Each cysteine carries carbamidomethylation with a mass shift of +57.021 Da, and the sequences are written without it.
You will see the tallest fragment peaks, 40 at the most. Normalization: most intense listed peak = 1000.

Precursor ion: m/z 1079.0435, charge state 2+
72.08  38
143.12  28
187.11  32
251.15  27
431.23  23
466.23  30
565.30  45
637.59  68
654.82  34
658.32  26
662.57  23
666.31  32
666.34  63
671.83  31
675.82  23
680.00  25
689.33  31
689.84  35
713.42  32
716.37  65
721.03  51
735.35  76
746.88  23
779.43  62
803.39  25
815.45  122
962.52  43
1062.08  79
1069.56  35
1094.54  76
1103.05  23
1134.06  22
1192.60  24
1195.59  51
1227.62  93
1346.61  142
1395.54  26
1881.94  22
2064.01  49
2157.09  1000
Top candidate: IHPPN(+0.98)GVVFTEDAINYLEK
Confidence: 90%
Precursor mass error: -3.0 ppm; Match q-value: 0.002; Observed mass: 2156.072 Da; Stretches of unproven order: I1-H2, P3-V7, D12-A13, Y16-L17, E18-K19
Assignments: 666.34: y5+ | 779.43: y6+ | 1094.54: y9+ | 1195.59: y10+ | 671.83: y11++ | 251.15: b2+ | 716.37: b7+ | 815.45: b8+ | 962.52: b9+ | 1192.60: b11+ | 689.84: b13++ | 803.39: b15++ | 1881.94: b17+ | 2157.09: p+ | 466.23: internal-PPN(+0.98)GV | 565.30: internal-PPN(+0.98)GVV

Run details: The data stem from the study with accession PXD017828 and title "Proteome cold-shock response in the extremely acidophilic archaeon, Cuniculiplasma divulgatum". Species sampled: Cuniculiplasma divulgatum. The sample: strain: S5 (JCM 30642T); material: cells; medium: modified DSMZ medium 88. Peptides were produced with trypsin as the protease.